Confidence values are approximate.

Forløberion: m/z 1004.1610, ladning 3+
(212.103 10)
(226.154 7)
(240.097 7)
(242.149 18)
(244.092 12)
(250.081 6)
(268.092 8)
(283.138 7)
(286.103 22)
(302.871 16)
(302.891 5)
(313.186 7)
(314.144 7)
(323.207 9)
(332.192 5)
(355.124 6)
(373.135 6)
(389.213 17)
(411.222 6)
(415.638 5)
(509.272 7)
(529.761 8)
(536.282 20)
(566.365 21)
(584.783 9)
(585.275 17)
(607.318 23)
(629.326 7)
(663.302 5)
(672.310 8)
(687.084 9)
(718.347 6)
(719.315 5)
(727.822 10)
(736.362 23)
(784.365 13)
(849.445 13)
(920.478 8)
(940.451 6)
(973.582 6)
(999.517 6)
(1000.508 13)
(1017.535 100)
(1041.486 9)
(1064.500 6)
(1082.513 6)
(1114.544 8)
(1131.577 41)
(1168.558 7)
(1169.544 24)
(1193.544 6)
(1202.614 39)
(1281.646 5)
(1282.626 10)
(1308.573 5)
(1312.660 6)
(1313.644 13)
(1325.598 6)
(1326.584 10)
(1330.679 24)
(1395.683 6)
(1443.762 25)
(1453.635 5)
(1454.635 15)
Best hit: ENPNANK(carb)GTLEDQIIQANPALEAFGNAK 0.50; else (carb)-ENPNANKGTLEDQIIQANPALEAFGNAK 0.05
The site of the modification is ambiguous.
Marked peaks for the first candidate: 332.19 [y3] | 389.21 [y4] | 536.28 [y5] | 607.32 [y6] | 736.36 [y7] | 849.45 [y8] | 920.48 [y9] | 1017.54 [y10] | 509.27 [y10++] | 1131.58 [y11] | 1202.61 [y12] | 1330.68 [y13] | 1443.76 [y14] | 244.09 [b2] | 1082.51 [b10] | 1326.58 [b12] | 1454.64 [b13] | 727.82 [b13++] | 784.37 [b14++] | 940.45 [b17++] | 718.35 [y7-H2O] | 999.52 [y10-H2O] | 1000.51 [y10-NH3] | 1114.54 [y11-NH3] | 1312.66 [y13-H2O] | 1313.64 [y13-NH3] | 1064.50 [b10-H2O] | 1193.54 [b11-H2O] | 1308.57 [b12-H2O] | 719.32 [b13-NH3++] | 212.10 [int. NP] | 242.15 [int. QI] | 283.14 [int. PNA] | 313.19 [int. IQA] | 314.14 [int. QAN] | 355.12 [int. EDQ-H2O] | 373.14 [int. EDQ] | 411.22 [int. PALE] | 629.33 [int. PALEAF]

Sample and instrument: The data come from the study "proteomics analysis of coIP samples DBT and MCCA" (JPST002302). The sample under study is from Mus musculus. The sample: genotype: wild type; treatment: anti-MCCA antibody pull-down. The proteins underwent trypsin digestion. MS instrument: Q Exactive | fragmentation: HCD.